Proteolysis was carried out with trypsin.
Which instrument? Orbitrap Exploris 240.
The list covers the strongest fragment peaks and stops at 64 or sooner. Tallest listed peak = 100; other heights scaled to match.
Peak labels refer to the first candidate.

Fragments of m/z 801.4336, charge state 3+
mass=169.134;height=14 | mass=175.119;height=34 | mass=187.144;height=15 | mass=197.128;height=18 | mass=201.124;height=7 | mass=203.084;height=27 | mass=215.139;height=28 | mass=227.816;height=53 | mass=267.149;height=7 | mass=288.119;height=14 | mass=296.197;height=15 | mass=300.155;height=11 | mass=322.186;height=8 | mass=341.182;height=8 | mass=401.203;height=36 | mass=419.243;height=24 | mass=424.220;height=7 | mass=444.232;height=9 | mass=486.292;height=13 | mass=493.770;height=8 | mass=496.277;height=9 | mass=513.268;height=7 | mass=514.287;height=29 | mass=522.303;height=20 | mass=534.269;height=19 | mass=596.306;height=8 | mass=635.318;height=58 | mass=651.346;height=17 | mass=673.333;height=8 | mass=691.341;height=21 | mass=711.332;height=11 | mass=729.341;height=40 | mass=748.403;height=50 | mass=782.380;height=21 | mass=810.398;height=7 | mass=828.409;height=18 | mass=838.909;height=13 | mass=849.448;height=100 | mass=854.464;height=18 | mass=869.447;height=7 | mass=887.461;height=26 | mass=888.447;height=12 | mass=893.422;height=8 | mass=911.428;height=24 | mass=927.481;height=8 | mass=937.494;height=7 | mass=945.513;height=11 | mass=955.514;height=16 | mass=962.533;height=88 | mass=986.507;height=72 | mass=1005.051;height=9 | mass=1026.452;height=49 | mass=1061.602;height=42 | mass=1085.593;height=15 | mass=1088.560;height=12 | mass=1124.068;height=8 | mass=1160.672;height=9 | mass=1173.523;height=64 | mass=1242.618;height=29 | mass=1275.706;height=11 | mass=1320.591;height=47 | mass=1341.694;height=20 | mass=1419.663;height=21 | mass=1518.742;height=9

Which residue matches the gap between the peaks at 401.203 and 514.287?
The residue matching the gap of 113.084 is leucine or isoleucine (L/I), residue mass 113.084.

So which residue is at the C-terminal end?
R (arginine).

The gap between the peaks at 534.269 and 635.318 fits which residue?
The interval measures 101.049 and matches threonine (T), residue mass 101.048.

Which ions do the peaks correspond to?
849.45 y7, 962.53 y8, 635.32 y5, 748.40 y6, 1061.60 y9, 401.20 b4, 175.12 y1, 1242.62 b13, 514.29 b5, 215.14 b2, 419.24 y3, 1341.69 b14, 522.30 y9-H2O²⁺, 534.27 y4, 854.46 b9, 197.13 b2-H2O, 955.51 b10, 187.14 a2, 288.12 internal TGE, 486.29 a5, 1275.71 y11, 945.51 y8-NH3, 300.16 internal GEI, 1160.67 y10, 496.28 b5-H2O, 341.18 internal PSGV, 201.12 internal VT, 513.27 internal PSGVTA, 937.49 b10-H2O

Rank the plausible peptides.
- LTGEIPSGVTATDVVLTITDMLR (0.99)